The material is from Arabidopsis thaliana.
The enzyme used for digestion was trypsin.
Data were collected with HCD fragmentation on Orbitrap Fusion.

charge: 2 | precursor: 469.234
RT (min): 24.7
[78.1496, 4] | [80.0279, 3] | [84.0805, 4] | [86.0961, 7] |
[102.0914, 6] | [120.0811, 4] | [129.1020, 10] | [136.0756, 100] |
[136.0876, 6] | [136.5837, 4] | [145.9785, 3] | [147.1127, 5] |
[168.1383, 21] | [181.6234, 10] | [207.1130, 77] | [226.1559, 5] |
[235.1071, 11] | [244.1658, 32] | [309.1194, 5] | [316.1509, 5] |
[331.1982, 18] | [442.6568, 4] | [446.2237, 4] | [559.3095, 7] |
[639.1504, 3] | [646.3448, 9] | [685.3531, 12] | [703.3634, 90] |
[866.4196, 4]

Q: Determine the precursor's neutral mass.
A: Neutral mass = 2 × (m/z − 1.00728) = 936.453 Da.

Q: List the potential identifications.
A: AYGSLDSPK [high]

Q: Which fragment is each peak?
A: y1 (147.1127), y2 (244.1658), y3 (331.1982), y4 (446.2237), y5 (559.3095), y6 (646.3448), y7 (703.3634), y8 (866.4196), b2 (235.1071), y1-H2O (129.1020), y2-H2O (226.1559), y7-H2O (685.3531), a2 (207.1130), internal SLD (316.1509), K-NH3 immonium (84.0805), L/I immonium (86.0961), Y immonium (136.0756)

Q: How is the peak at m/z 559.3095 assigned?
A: Identity of m/z 559.3095: y5 - the last 5 residues (LDSPK), charge 1+.